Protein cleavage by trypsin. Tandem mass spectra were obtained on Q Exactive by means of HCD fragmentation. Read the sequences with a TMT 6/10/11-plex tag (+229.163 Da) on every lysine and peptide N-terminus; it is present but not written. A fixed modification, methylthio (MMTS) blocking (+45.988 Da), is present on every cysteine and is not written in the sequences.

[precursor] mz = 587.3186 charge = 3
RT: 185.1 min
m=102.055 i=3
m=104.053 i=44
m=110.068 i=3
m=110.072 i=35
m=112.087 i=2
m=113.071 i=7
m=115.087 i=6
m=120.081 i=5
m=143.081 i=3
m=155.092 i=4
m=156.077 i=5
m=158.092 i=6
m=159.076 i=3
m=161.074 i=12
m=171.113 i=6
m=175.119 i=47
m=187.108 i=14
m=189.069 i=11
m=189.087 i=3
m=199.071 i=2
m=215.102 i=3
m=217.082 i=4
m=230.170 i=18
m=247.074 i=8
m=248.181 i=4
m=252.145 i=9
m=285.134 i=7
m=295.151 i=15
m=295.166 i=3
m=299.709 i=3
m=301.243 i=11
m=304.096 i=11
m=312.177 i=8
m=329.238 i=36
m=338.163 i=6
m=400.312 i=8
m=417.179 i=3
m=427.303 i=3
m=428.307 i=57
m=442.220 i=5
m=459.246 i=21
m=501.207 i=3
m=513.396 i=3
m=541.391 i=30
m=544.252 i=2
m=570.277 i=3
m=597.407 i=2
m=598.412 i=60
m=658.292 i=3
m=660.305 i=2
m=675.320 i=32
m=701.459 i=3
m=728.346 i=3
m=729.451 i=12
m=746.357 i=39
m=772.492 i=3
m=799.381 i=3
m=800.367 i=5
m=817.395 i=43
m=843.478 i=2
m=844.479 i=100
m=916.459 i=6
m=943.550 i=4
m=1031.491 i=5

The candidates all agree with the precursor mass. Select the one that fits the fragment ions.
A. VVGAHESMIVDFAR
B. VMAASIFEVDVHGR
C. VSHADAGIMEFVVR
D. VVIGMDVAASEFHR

Option D: VVIGMDVAASEFHR.

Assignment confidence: near certain, 99%
Peak assignments: 844.479: b6 | 598.412: b4 | 428.307: b2 | 175.119: y1 | 104.053: M immonium | 817.395: y7 | 746.357: y6 | 329.238: b1 | 110.072: H immonium | 675.320: y5 | 541.391: b3 | 459.246: y3 | 230.170: cleaved tag | 295.151: y2-NH3 | 187.108: internal DV-CO | 161.074: internal GM-CO | 729.451: b5 | 304.096: internal GMD | 301.243: a1 | 189.069: internal GM | 247.074: internal MD | 312.177: y2 | 400.312: a2 | 285.134: internal FH | 158.092: y1-NH3 | 338.163: y5^2 | 115.087: internal AA-CO | 171.113: internal IG | 916.459: y8 | 120.081: F immonium | 800.367: y7-NH3 | 442.220: y3-NH3 | 1031.491: y9 | 217.082: internal SE | 943.550: b7 | 189.087: internal SE-CO | 501.207: internal SEFH | 102.055: E immonium | 215.102: internal DV | 658.292: y5-NH3 | 570.277: y4-H2O | 159.076: internal AS | 799.381: y7-H2O | 701.459: a5 | 143.081: internal AA | 513.396: a3 | 417.179: internal IGMD | 728.346: y6-H2O | 112.087: R-NH3 immonium | 199.071: internal SE-H2O